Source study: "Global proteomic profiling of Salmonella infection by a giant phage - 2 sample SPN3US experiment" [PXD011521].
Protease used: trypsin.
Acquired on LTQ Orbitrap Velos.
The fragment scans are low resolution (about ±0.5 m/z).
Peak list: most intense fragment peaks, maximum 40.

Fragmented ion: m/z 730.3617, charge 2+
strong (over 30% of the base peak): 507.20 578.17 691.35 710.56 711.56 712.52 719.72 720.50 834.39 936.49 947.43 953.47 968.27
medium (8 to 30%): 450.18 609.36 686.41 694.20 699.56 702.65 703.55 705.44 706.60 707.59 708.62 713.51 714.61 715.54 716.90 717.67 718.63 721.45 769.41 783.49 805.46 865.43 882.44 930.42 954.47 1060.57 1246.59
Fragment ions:
  450.18 y_3 +C[Carbamidomethyl]DR
  507.20 y_4 +G
  578.17 y_5 +A
  691.35 y_6 +L
  834.39 y_7 +E[Methyl]
  947.43 y_8 +L
  1060.57 y_9 +I
  1246.59 y_11 +GE
  769.41 b_7
  882.44 b_8 +L
  953.47 b_9 +A
  930.42 y_8-17
  609.36 b_6-17
  865.43 b_8-17
  936.49 b_9-17
  954.47 b_9 M+1
Sequence: NVGEILE[Methyl]LAGC[Carbamidomethyl]DR, 0.60 or NVGEIIE[Methyl]LAGC[Carbamidomethyl]DR, 0.25
These differ only by I and L, which have the same mass.
Precursor neutral mass: 1458.709 Da